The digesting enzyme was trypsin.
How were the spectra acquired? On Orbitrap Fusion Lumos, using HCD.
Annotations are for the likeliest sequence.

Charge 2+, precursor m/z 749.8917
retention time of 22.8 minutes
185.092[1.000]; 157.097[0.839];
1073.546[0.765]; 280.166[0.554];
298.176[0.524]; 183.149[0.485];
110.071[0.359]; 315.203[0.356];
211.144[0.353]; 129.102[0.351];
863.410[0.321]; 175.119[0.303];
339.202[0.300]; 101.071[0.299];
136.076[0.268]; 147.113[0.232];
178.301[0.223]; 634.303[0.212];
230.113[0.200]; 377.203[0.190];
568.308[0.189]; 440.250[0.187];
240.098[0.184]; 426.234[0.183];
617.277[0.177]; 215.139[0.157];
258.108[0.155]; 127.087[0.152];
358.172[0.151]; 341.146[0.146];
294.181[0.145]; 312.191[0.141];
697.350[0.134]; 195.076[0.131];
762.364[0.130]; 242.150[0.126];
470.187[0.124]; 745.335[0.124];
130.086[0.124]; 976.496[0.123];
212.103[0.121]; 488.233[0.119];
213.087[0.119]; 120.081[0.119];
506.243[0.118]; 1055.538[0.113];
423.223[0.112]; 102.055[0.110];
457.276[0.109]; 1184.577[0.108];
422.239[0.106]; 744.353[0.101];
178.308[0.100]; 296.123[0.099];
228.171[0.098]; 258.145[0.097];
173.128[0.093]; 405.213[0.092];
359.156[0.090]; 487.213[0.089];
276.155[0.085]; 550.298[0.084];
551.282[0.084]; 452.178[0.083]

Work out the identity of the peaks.
y1 +K 147.113
y2 +E 276.155
y3 +T 377.203
y4 +E 506.243
y5 +Q 634.303
y6 +Q 762.364
y7 +T 863.410
y8 +L 976.496
y9 +P 1073.546
b2 +SP 185.092
b3 +L 298.176
b4 +Q 426.234
y1-H2O 129.102
y1-NH3 130.086
y2-H2O 258.145
y4-H2O 488.233
y5-NH3 617.277
y6-H2O 744.353
y6-NH3 745.335
y9-H2O 1055.538
y10-NH3 1184.577
b3-H2O 280.166
a2 157.097
int. PL-CO 183.149
int. PL 211.144
int. TQ-H2O 212.103
int. LT 215.139
int. TQ 230.113
int. QE-H2O 240.098
int. LQ 242.150
int. QE 258.108
int. PLT-H2O 294.181
int. PLT 312.191
int. PLQ 339.202
int. QET-H2O 341.146
int. TQQ 358.172
int. QET 359.156
int. QPLT 440.250
int. TQQE 487.213
int. PLTQQ 568.308
int. PLTQQE 697.350
Imm-Q 101.071
Imm-E 102.055

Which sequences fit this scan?
SPLQPLTQQETEK
Estimated confidence: 99%
Other possibilities: -

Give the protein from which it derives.
4-hydroxy-2-oxoglutarate aldolase, mitochondrial (O3P69_000926, A0AAW0USC0), residues 353 to 365.

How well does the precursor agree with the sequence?
The deviation from the calculated m/z of 749.8910 is +0.9 ppm.

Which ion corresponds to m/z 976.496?
m/z 976.496, ion y8, the last 8 residues (LTQQETEK), charge 1+.